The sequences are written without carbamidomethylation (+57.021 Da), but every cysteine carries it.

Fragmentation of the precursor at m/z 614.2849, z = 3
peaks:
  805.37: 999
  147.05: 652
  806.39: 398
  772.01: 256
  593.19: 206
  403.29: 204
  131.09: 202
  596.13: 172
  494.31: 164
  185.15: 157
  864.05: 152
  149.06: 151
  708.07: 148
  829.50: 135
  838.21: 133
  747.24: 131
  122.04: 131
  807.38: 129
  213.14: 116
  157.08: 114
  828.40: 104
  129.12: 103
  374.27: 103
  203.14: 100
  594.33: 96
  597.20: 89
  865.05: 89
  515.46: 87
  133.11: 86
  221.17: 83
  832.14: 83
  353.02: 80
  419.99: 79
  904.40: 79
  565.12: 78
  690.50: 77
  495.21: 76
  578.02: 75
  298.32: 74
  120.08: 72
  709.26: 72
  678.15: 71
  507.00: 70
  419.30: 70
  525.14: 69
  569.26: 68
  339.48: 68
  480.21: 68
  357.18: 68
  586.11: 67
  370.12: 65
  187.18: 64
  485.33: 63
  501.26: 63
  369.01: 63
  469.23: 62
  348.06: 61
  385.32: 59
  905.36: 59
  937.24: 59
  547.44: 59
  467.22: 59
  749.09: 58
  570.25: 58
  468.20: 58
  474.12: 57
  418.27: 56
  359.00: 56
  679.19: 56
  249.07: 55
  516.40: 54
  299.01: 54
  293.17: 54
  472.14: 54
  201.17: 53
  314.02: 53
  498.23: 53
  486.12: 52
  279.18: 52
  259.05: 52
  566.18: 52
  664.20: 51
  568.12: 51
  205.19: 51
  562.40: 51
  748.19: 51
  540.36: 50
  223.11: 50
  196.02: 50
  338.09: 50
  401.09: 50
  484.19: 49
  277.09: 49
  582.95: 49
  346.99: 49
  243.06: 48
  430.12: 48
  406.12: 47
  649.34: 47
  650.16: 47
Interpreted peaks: {"F immonium": 120.08, "y1-H2O": 157.08, "b3": 346.99, "y7 2+": 403.29, "y4": 480.21, "b5": 565.12, "y5": 593.19, "y5 13C": 594.33, "b6": 678.15, "y6": 708.07, "y6 13C": 709.26, "y7": 805.37, "y7 13C": 806.39, "b7": 838.21, "y8": 904.40, "b8": 937.24}
Rank 1: CGESMLCVVPDISAFR [0.99]
Modifications: only the fixed ones; Precursor mass error: +0.6 ppm; Intensity explained: 29%; Backbone bonds with an ion: 9 of 15; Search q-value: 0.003; Residues the ladder does not order: C1-E3, S4-M5, S13-R16

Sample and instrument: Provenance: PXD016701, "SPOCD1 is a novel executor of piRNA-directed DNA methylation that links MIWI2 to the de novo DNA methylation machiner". Sampled organism(s): Mus musculus. Experimental condition: material: foetal testis; time: embryonic day 16.5; genotype: Spocd1 HA-tagged (Spocd1HA/+); treatment: benzonase; extract: anti-HA immunoprecipitation. The proteins were cleaved with trypsin. Fragment spectra were generated by HCD and measured on Orbitrap Fusion Lumos. Expect fragment mass errors of up to 0.5 m/z.